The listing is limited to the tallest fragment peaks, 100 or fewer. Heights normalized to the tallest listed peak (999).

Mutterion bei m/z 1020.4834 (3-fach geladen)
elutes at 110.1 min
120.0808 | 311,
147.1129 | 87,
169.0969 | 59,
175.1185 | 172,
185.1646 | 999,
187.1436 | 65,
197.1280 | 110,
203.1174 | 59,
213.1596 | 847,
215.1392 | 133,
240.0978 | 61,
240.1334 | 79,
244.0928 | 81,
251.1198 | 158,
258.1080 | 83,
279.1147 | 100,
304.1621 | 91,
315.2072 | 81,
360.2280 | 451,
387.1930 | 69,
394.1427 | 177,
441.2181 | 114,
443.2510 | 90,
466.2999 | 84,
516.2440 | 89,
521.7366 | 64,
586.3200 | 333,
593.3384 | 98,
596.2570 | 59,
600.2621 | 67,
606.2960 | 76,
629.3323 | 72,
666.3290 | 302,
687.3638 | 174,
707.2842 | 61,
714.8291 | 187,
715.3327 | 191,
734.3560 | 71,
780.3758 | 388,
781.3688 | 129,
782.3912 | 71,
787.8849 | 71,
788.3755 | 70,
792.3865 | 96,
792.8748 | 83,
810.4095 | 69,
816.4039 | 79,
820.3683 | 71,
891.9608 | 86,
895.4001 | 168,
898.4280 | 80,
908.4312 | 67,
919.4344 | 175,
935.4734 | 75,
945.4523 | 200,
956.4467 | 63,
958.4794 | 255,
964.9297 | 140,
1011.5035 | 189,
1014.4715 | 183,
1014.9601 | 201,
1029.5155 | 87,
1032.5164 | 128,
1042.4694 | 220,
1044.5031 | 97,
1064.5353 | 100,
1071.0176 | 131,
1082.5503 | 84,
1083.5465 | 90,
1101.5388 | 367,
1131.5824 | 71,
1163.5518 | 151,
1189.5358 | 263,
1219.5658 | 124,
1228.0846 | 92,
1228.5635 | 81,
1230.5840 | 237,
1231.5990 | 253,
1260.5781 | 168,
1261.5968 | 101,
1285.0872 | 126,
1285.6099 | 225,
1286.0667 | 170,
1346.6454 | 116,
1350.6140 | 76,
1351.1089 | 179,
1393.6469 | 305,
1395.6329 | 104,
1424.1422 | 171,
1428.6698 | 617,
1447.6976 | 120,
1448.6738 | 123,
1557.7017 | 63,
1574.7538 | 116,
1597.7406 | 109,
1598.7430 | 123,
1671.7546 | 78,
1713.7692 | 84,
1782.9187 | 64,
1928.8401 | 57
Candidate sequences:
1. VIFMDQGQIVEQNEPAAFFDNPQHER [0.99]
Mods: none | Molecular formula: C135H199N37O43S | Precursor error: +1.3 ppm | Matched intensity: 54% | Cleavages seen: 20 of 25 | Source protein: General L-amino acid transport ATP-binding protein AapP (aapP, Q52815) | Residues: 222-247 | Organism: Rhizobium johnstonii | Neutral mass: 3058.428 Da
Labelled peaks:
185.1646,a2
213.1596,b2
1428.6698,y12
360.2280,b3
780.3758,y6
120.0808,imm. F
666.3290,y5
1189.5358,y9
1042.4694,y8
715.3327,y12^2+i
714.8291,y12^2
1014.4715,y17^2
1351.1089,y23^2+i
394.1427,internal FMD
919.4344,b8
175.1185,y1
1424.1422,y24^2
895.4001,y7
1260.5781,y10
251.1198,internal FM-28
1163.5518,y20^2
964.9297,y16^2
1071.0176,y18^2
1032.5164,b9
1285.0872,y22^2
441.2181,y3
279.1147,internal FM
304.1621,y2
258.1080,internal EQ
244.0928,internal DQ
240.1334,internal PAA
1671.7546,y14
1350.6140,y23^2
606.2960,b5
734.3560,b6
1131.5824,b10
521.7366,y8^2
1557.7017,y13
240.0978,internal EQ-18
169.0969,internal PA
1928.8401,y16
Probable co-eluting peptide: ITLDGFYEGVEETPDNIK (2+, m/z 1020.49): y1 147.1129, b2 215.1392, b4 443.2510, y5 586.3200, y6 687.3638, y7 816.4039, y8 945.4523, y10 1101.5388, y11 1230.5840, y12 1393.6469, y14 1597.7406

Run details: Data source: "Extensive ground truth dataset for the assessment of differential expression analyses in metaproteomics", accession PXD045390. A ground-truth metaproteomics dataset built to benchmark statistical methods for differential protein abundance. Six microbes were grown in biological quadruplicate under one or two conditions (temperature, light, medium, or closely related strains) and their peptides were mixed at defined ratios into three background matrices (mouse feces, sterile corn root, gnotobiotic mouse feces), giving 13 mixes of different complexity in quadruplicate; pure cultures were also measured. The protease here was trypsin. Recorded with HCD fragmentation (instrument: Orbitrap Exploris 480).